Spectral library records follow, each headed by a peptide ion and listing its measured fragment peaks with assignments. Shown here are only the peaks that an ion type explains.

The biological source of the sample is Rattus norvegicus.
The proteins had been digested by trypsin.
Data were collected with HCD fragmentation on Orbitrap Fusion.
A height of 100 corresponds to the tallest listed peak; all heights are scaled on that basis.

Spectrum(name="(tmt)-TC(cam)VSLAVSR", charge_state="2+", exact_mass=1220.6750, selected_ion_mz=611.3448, MZ=np.array([158.0924, 173.1285, 175.1190, 201.1235, 230.1703, 232.1116, 245.1246, 260.1066, 262.1513, 272.1608, 303.2234, 329.1281, 331.2184, 344.1935, 347.1390, 361.2199, 371.2298, 432.2570, 463.2545, 491.2496, 545.3412, 562.3233, 590.3181, 602.3406, 632.3734, 649.3553, 659.3396, 677.3500, 731.4417, 762.4391, 772.4239, 790.4340, 833.4765, 861.4710, 891.4720, 960.5391]), RelativeIntensity=np.array([22, 5, 67, 5, 68, 11, 31, 8, 15, 13, 16, 9, 24, 10, 10, 8, 8, 13, 12, 41, 10, 21, 33, 32, 29, 8, 38, 96, 18, 22, 17, 79, 9, 100, 40, 17]), assignment=["y1-NH3+", "internal SL-CO", "y1+", "internal SL", "tag ion", "internal C(cam)V-CO", "y2-NH3+", "internal C(cam)V", "y2+", "internal SLA", "a1+", "internal C(cam)VS-H2O", "b1+", "y3-NH3+", "internal C(cam)VS", "y3+", "internal VSLA", "y4+", "a2+", "b2+", "y5+", "a3+", "b3+", "precursor-H2O++", "y6+", "a4+", "b4-H2O+", "b4+", "y7+", "a5+", "b5-H2O+", "b5+", "a6+", "b6+", "y8+", "b7+"])
Posterior probability: 0.99

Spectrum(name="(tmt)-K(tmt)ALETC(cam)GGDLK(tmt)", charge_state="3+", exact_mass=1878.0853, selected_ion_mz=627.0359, MZ=np.array([230.1698, 294.2174, 329.7360, 376.2759, 386.2786, 390.1077, 450.7996, 489.3597, 492.3188, 501.3242, 559.4338, 581.3392, 587.4285, 604.3872, 609.8502, 630.4706, 638.3603, 658.4653, 661.4080, 695.8738, 718.4296, 743.5545, 771.5496, 872.5972, 878.4599, 900.5916, 979.5074, 1001.6397, 1108.5491, 1292.6724, 1390.7383]), RelativeIntensity=np.array([100, 25, 36, 43, 27, 8, 50, 59, 5, 12, 5, 8, 22, 7, 6, 5, 6, 16, 12, 37, 27, 4, 10, 6, 14, 15, 14, 4, 9, 5, 10]), assignment=["tag ion", "b1++", "b2++", "y1+", "b3++", "internal C(cam)GGD", "b4++", "y2+", "b5-H2O++", "b5++", "a1+", "b6++", "b1+", "y3+", "b7++", "a2+", "b8++", "b2+", "y4+", "b9++", "y5+", "a3+", "b3+", "a4+", "y6+", "b4+", "y7+", "b5+", "y8+", "y10+", "b9+"])
Posterior probability: 0.99

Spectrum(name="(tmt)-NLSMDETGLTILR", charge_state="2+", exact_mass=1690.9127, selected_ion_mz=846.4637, MZ=np.array([158.0921, 175.1187, 230.1700, 254.1500, 271.1761, 272.1605, 288.2035, 316.2184, 344.2132, 401.2859, 429.3027, 457.2984, 544.3297, 773.4885, 790.3982, 902.5298, 919.4399, 1077.5103, 1148.5958, 1235.6315]), RelativeIntensity=np.array([10, 33, 100, 5, 4, 5, 5, 8, 27, 5, 7, 8, 8, 6, 20, 16, 10, 10, 5, 8]), assignment=["y1-NH3+", "y1+", "tag ion", "internal TGL-H2O", "y2-NH3+", "internal TGL", "y2+", "a1+", "b1+", "y3+", "a2+", "b2+", "b3+", "y7+", "b5+", "y8+", "b6+", "b8+", "y10+", "y11+"])
Posterior probability: 0.99